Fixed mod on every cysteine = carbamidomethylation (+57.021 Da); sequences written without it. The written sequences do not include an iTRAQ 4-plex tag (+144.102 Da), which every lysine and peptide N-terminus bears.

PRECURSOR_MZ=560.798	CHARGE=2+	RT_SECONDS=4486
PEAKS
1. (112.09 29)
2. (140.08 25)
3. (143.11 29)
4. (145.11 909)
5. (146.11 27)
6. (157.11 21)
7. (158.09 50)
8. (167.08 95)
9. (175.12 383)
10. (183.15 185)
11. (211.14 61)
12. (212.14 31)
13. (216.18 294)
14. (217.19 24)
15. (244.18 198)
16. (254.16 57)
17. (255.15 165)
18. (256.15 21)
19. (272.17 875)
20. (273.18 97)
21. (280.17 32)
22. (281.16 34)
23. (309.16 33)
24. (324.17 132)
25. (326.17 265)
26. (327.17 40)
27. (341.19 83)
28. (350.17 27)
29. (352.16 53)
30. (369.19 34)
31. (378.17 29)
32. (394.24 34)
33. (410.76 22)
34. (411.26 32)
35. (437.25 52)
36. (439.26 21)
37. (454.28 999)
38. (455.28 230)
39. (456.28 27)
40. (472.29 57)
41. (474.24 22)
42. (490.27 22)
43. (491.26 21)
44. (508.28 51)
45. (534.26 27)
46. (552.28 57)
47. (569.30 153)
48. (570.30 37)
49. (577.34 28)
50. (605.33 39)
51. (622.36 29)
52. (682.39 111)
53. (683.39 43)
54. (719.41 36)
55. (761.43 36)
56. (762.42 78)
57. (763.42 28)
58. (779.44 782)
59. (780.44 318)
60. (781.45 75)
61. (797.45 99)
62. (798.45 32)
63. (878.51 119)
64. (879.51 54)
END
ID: VPLDLS[+79.9663]PR
Certainty: very strong
Modified residues: phosphorylation on S6
Matched intensity: 54%
Bond coverage: 3 of 7
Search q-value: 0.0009
Source protein: E3 ubiquitin-protein ligase AMFR (AMFR, Q9UKV5)
Position in protein: 537-544
Species: Homo sapiens
Observed mass: 1119.581 Da
Order taken from the database: P2-S6
Assigned peaks:
  175.12 y1
  272.17 y2
  244.18 b1
  157.11 y1-H2O
  158.09 y1-NH3
  254.16 y2-H2O
  255.15 y2-NH3
  534.26 y4-H2O
  762.42 y6-H2O
  779.44 y7-H3PO4
  324.17 b2-NH3
  216.18 a1
  341.19 b2 or y3-H3PO4
  454.28 b3 or y4-H3PO4
  569.30 b4 or y5-H3PO4
  682.39 b5 or y6-H3PO4

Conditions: Biological source: Homo sapiens. Experimental condition: strain: HCT116; material: cells; extract: IMAC phosphopeptide enrichment; itraq mix: metastatic clone (116, 117) and non-metastatic parent clone (114, 115). The peptides come from proteins digested with trypsin. Analysis was carried out on LTQ Orbitrap Velos. MS2 resolution: low (0.5 m/z tolerance).